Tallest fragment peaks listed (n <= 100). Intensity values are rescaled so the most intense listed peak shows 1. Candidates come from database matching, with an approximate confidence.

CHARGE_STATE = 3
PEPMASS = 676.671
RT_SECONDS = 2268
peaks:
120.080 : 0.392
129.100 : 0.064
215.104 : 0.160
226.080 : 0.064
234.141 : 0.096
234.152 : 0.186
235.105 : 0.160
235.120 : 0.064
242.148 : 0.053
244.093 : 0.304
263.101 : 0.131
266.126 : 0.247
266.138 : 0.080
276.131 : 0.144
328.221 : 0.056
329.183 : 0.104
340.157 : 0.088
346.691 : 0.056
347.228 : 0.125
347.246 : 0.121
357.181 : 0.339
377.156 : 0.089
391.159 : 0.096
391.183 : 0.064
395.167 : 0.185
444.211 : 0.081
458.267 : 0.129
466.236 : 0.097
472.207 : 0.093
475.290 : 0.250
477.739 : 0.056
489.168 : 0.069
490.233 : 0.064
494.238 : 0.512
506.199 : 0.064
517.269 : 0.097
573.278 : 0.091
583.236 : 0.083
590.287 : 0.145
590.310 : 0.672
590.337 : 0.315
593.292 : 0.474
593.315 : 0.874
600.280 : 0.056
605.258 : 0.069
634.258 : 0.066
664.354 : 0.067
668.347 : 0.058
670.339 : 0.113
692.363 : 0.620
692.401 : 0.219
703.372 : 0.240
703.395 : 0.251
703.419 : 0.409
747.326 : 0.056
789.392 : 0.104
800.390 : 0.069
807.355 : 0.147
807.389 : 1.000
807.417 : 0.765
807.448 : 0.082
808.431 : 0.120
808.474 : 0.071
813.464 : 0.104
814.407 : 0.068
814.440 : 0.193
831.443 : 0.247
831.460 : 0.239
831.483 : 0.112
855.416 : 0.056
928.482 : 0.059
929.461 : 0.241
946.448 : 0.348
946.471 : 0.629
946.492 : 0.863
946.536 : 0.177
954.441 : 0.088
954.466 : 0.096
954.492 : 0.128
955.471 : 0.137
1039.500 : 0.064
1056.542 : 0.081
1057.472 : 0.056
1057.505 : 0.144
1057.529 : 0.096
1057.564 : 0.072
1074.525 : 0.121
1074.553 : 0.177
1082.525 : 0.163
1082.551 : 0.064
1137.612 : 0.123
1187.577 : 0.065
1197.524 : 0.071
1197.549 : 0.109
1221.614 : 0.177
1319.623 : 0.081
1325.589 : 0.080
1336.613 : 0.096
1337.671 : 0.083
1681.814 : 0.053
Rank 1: HQEVVVDFQDQIDQLSK, 0.99
Calculated mass: 2026.9960 Da | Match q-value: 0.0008 | Precursor neutral mass: 2026.991 Da
Assigned peaks:
y2+	234.141
y3+	347.228
y4+	475.290
y5+	590.310
y6+	703.395
y7+	831.460
y8+	946.492
y9+	1074.553
y10+	1221.614
y11+	1336.613
b2+	266.126
b3+	395.167
b4+	494.238
b5+	593.315
b6+	692.363
b6++	346.691
b7+	807.389
b8+	954.466
b8++	477.739
b9+	1082.525
b10+	1197.549
b11+	1325.589
b14+	1681.814
y1-H2O+	129.100
y4-NH3+	458.267
y5-NH3+	573.278
y7-NH3+	814.440
y8-H2O+	928.482
y8-NH3+	929.461
y9-H2O+	1056.542
y9-NH3+	1057.505
y11-NH3+	1319.623
y14-H2O++	808.431
b3-H2O+	377.156
b7-H2O+	789.392
b10-H2O++	590.287
internal VD	215.104
internal QI	242.148
internal QD	244.093
internal DF	263.101
internal QLS	329.183
internal DFQ	391.159
internal DQLS	444.211
internal DQID	472.207
internal VDFQ	490.233
F immonium	120.080

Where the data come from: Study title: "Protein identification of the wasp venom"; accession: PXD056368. The sample: organism: Vespa mandarinia; material: venom sac (female wasp); extract: acetone-precipitated protein, SDS-PAGE in-gel tryptic digest. Proteins were subjected to digestion with trypsin. Measurements were performed with TripleTOF 5600+ as the instrument.